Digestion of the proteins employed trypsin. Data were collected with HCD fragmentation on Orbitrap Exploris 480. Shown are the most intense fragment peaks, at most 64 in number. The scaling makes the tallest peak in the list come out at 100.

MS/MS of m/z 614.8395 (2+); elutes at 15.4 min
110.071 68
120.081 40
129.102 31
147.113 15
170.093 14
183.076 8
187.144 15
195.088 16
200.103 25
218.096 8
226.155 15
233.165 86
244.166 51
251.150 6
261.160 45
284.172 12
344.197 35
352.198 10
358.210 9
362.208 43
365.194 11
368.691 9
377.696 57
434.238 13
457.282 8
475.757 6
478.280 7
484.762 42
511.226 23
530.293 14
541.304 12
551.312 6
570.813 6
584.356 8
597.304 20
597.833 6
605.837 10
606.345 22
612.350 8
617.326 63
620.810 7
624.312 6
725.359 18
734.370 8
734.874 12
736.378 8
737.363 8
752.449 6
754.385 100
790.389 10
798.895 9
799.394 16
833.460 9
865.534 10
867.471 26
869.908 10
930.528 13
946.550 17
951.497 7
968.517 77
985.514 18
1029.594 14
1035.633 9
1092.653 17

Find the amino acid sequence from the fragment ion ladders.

Neutral precursor mass: 1227.664 Da, from m/z 614.8395 at charge 2+.

y series (read from the C-terminus; start 19.018, water plus a proton):
y1 147.113: +128.095 = K
y2 244.166: +97.053 = P
y3 358.210: +114.044 = N
y5 530.293: +172.083 = tentatively A + T, order unknown
y6 617.326: +87.033 = S
y7 754.385: +137.059 = H
y8 867.471: +113.086 = L/I
y9 968.517: +101.046 = T
Between the last y ion and the whole peptide (MH+): 260.15 = tentatively F + L/I, order unknown

In the b series, reading runs from the N-terminus and begins at a proton (1.007):
b2 261.160: +260.153 = tentatively F + L/I, order unknown
b3 362.208: +101.048 = T
b5 612.350: +250.142 = tentatively H + L/I, order unknown
b(n) 985.514: +373.164 = a gap that this step does not resolve
Last b ion to whole peptide (MH+, less water): 225.15 = tentatively K + P, order unknown

That gives <260.153>TLHS<172.083>NPK; these steps do not settle the rest. Leu and Ile weigh the same, so both are written L.

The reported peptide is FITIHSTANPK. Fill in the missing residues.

260.153 Da is FI, whose residues add up to 260.152.
172.083 Da is TA, whose residues add up to 172.085.
Total: 1227.661 Da calculated, 1227.664 Da from the precursor.

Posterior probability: 0.99
Ion assignments: 147.113 y1, 244.166 y2, 358.210 y3, 530.293 y5, 617.326 y6, 754.385 y7, 377.696 y7^2, 867.471 y8, 434.238 y8^2, 968.517 y9, 484.762 y9^2, 541.304 y10^2, 261.160 b2, 362.208 b3, 612.350 b5, 985.514 b9, 129.102 y1-18, 226.155 y2-18, 736.378 y7-18, 737.363 y7-17, 368.691 y7-18^2, 951.497 y9-17, 475.757 y9-18^2, 344.197 b3-18, 457.282 b4-18, 233.165 a2, 584.356 a5, 605.837 precursor-18^2, 251.150 internal IH, 352.198 internal TIH, 110.071 immonium H, 120.081 immonium F